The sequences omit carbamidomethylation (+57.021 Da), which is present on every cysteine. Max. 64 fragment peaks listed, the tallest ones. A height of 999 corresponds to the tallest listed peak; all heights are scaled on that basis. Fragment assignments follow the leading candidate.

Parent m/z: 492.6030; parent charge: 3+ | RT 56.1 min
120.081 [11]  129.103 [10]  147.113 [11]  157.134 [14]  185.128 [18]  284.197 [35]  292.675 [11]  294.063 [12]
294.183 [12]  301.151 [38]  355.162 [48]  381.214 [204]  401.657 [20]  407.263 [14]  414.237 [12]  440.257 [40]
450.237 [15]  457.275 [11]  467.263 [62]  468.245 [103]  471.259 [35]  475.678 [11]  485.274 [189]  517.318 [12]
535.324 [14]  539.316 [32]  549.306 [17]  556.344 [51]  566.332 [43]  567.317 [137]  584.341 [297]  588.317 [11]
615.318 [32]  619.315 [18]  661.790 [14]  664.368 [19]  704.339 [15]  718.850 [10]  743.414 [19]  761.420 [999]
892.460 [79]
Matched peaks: 761.420 y6 | 584.341 b6 | 381.214 y6^2 | 485.274 b5 | 567.317 b6-NH3 | 468.245 b5-NH3 | 892.460 y7 | 467.263 b5-H2O | 556.344 a6 | 355.162 internal-PEQ | 566.332 b6-H2O | 301.151 internal-VSN | 284.197 b3 | 615.318 internal-PEQLF | 664.368 y5 | 743.414 y6-H2O | 185.128 b2 | 535.324 y4 | 157.134 a2 | 407.263 y3 | 517.318 y4-H2O | 294.183 y2 | 120.081 imm F | 147.113 y1 | 457.275 a5 | 129.103 y1-H2O
Match: LAVSNVMPEQLFK
Probability correct: 99%
Molecular formula: C67H110N16O19S; Monoisotopic mass: 1474.7854 Da; Mass error: +1.2 ppm; Backbone bonds with an ion: 10 of 12; Protein match: Ubinuclein-2 (UBN2, Q6ZU65); Location: 545-557; Protein's organism: Homo sapiens

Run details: In terms of species, the sample is from Homo sapiens. Protein cleavage by trypsin. The peptide ions were fragmented by HCD.